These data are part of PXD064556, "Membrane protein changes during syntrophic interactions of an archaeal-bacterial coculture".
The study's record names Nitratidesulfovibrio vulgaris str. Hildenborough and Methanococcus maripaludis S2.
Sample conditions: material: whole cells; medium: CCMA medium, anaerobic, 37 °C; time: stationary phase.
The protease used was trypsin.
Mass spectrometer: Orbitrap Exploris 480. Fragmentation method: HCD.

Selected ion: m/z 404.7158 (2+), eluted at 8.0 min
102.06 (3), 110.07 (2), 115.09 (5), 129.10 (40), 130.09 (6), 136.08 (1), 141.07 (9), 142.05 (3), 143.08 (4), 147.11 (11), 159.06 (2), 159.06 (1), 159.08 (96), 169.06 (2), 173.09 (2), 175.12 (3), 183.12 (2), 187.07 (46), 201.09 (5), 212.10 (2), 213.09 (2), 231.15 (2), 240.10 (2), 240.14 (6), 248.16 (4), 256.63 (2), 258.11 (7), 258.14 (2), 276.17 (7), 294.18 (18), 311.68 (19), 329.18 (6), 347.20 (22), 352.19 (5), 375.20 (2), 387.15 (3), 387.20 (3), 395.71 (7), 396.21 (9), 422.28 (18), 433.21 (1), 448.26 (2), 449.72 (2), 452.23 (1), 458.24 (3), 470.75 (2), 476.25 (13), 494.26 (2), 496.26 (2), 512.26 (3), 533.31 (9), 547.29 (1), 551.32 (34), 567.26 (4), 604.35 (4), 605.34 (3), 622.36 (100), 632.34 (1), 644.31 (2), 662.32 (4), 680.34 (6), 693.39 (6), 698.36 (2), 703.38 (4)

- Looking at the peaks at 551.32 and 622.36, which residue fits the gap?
  Measured gap 71.04 versus residue mass 71.04: a match to alanine (A).

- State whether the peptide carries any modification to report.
  None to report.

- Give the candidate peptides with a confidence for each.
  DAAEKFK [0.99]

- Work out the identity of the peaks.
  m/z 102.06: Imm-E
m/z 115.09: AA-CO internal
m/z 129.10: y1-H2O
m/z 130.09: y1-NH3
m/z 143.08: AA internal
m/z 147.11: y1
m/z 159.08: a2
m/z 169.06: b2-H2O
m/z 173.09: AE-CO internal
m/z 187.07: b2
m/z 201.09: AE internal
m/z 258.11: b3
m/z 276.17: y2-H2O
m/z 294.18: y2
m/z 311.68: y5++
m/z 329.18: AEK internal
m/z 347.20: y6++
m/z 387.15: b4
m/z 395.71: prec-H2O++
m/z 422.28: y3
m/z 476.25: AEKF internal
m/z 533.31: y4-H2O
m/z 551.32: y4
m/z 604.35: y5-H2O
m/z 622.36: y5
m/z 644.31: b6-H2O
m/z 662.32: b6
m/z 693.39: y6

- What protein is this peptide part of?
  Glycolate oxidase, subunit GlcD (glcD, Q726S9, Nitratidesulfovibrio vulgaris), residues 313 to 319.

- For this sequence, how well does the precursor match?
  Using the theoretical m/z of 404.7136, one obtains an error of +5.4 ppm.